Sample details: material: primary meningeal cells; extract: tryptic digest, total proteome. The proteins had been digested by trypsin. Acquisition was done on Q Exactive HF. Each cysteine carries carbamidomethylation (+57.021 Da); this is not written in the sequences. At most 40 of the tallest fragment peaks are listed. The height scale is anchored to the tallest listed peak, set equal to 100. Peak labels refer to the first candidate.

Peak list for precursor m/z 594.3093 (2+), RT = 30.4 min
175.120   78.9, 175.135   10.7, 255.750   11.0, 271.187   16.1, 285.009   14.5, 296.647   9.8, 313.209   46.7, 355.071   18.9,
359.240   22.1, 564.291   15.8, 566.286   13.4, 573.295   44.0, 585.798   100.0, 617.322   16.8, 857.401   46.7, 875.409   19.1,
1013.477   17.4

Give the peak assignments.
175.120 y1
359.240 y3
617.322 y5
875.409 y7
313.209 b2
857.401 y7-H2O
585.798 prec-NH3 2+

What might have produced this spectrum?
RREEEELAR (high, 90%)

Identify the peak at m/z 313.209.
The m/z 313.209 peak is b2, meaning the first 2 residues (RR), charge 1+.

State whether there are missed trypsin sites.
2, on the C-terminal side of R1 and R2.